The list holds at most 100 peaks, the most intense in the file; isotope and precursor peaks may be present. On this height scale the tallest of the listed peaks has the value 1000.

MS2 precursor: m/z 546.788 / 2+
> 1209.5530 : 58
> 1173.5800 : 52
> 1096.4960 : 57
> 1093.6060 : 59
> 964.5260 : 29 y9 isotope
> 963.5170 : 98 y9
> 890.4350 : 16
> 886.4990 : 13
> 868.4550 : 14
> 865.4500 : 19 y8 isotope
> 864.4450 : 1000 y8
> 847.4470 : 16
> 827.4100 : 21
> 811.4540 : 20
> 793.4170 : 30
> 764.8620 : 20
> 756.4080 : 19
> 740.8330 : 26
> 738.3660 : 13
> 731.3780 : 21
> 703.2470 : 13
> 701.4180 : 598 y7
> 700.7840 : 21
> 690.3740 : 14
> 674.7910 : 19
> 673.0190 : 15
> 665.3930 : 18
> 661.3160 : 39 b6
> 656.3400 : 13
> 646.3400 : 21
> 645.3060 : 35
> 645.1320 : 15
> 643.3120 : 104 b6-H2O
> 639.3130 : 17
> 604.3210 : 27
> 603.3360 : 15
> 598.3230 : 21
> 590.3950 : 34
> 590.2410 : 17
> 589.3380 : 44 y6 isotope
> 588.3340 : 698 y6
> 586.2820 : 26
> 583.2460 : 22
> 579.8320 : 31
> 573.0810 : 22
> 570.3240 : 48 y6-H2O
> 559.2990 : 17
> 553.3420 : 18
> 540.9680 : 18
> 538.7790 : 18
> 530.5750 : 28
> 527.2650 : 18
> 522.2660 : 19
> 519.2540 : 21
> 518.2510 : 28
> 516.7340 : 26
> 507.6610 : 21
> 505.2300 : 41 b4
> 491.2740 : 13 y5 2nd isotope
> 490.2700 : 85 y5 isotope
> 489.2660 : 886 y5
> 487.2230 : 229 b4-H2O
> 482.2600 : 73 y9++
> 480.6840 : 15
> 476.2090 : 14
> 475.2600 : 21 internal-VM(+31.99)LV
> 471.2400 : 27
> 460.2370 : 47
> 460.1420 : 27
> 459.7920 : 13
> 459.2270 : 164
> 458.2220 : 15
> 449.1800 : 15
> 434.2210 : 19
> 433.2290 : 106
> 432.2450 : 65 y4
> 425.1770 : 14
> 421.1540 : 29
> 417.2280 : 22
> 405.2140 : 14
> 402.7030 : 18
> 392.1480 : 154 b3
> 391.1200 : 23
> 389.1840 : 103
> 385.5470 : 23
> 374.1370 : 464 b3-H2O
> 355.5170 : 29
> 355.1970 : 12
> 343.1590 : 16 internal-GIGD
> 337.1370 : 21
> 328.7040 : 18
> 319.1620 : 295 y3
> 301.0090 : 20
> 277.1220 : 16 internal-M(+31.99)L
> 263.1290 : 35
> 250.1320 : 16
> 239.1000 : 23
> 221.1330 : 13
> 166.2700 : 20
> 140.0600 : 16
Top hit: EVM(+31.99)LVGIGDK
Reliability: 0.90
Molecular formula: C46H81N11O17S; Calculated mass: 1091.5533 Da; Share of listed intensity explained: 71%; From protein: ATP synthase F(1) complex subunit gamma, mitochondrial (ATP5F1C, P36542); Location: 127-136; Taxon: Homo sapiens; Precursor neutral mass: 1091.561 Da

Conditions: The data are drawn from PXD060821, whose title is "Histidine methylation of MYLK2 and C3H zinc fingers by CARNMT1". Species in the dataset: Caenorhabditis elegans and Homo sapiens. Recorded for this sample: strain: Flp-In T-REx 293 (HEK293-derived). Digested with trypsin. Acquisition instrument: timsTOF Pro.